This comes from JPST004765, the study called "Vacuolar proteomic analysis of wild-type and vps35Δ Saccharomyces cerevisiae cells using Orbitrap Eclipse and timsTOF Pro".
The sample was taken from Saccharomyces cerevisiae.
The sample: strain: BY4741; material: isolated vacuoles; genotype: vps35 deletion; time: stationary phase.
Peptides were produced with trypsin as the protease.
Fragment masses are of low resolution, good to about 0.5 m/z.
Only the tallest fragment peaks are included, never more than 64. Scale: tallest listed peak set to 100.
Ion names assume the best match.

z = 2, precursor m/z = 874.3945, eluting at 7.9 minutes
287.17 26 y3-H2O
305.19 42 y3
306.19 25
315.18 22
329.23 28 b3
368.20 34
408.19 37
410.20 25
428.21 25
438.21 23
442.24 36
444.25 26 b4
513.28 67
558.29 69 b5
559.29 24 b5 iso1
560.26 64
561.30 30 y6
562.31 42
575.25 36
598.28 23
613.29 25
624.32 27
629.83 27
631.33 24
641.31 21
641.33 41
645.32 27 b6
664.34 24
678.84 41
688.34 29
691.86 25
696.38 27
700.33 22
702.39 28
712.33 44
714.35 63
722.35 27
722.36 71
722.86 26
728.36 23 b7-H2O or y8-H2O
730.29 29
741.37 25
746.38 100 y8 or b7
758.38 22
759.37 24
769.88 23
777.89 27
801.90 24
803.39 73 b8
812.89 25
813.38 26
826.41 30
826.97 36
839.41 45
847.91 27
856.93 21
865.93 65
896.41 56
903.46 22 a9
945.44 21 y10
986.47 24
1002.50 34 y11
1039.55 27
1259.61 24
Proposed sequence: TNIDNSTGQAGQANAQSA (0.99)
Monoisotopic mass: 1746.7769 Da
Mass error: -1.4 ppm
Cleavages seen: 8 of 17
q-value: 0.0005
Observed mass: 1746.774 Da
Residues whose order the peaks leave open: T1-I3, Q9-Q12, A13-A15, Q16-A18